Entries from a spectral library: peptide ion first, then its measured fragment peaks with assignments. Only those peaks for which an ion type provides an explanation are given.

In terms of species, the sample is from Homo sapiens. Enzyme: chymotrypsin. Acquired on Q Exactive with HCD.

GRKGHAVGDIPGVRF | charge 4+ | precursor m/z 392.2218
120.081  12 "imm F", 127.087  1 "PG-CO internal", 129.102  10 "VG-CO internal", 143.118  5 "AV-CO internal", 155.081  4 "PG internal", 157.097  3 "VG internal", 166.086  5 "y1", 171.113  3 "AV internal", 197.103  2 "b2-NH3", 214.130  1 "b2"
254.149  1 "PGV internal", 268.655  4 "b5^2", 272.124  3 "VGD internal", 288.168  62 "y5^2", 293.491  2 "b9^3", 295.169  2 "b6-H2O^2", 304.174  14 "b6^2", 305.159  5 "y2-NH3", 313.197  2 "GVR internal", 322.187  3 "y2"
343.160  2 "AVGD internal", 344.703  3 "b7-H2O^2", 353.709  17 "b7^2", 382.219  7 "b8^2", 410.250  4 "PGVR internal", 421.255  7 "y3", 439.733  100 "b9^2", 478.277  65 "y4", 487.266  3 "b10-H2O^2", 496.275  16 "b10^2"
508.310  3 "a5", 536.305  6 "b5", 558.303  5 "y5-NH3", 575.329  57 "y5", 607.342  5 "b6", 706.405  1 "b7", 878.457  8 "b9"
Confidence: confident, 99%